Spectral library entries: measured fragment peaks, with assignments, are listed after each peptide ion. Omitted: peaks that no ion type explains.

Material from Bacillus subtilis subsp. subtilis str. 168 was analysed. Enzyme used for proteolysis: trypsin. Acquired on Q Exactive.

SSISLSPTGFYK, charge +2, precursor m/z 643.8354
(120.082 0.12) = immonium F
(129.103 0.18) = y1-H2O+
(136.076 0.25) = immonium Y
(147.077 0.21) = a2+
(147.113 0.11) = y1+
(173.130 0.34) = SI-CO internal
(175.072 0.13) = b2+
(201.124 0.42) = SI internal
(270.146 0.53) = b3-H2O+
(288.158 0.29) = b3+
(310.176 0.18) = y2+
(357.177 0.31) = b4-H2O+
(375.192 0.25) = b4+
(514.271 0.14) = y4+
(615.324 0.17) = y5+
(712.366 0.72) = y6+
(799.400 0.90) = y7+
(912.476 0.31) = y8+
(999.522 1.00) = y9+
Reliability: 0.99

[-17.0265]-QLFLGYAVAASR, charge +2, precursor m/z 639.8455
(120.081 1.00) = immonium F
(136.076 0.12) = immonium Y
(158.093 0.02) = y1-NH3+
(171.114 0.04) = LG internal
(175.119 0.14) = y1+
(233.165 0.07) = LF-CO internal
(245.124 0.02) = y2-NH3+
(261.158 0.04) = LF internal
(262.151 0.09) = y2+
(333.188 0.07) = y3+
(334.178 0.03) = LGY internal
(344.198 0.06) = a3+
(372.192 0.28) = b3+
(404.225 0.28) = y4+
(457.284 0.12) = a4+
(485.276 0.12) = b4+
(503.293 0.29) = y5+
(542.297 0.23) = b5+
(574.331 0.51) = y6+
(705.362 0.03) = b6+
(737.393 0.25) = y7+
(776.391 0.02) = b7+
(794.418 0.91) = y8+
(907.498 0.07) = y9+
Reliability: 0.99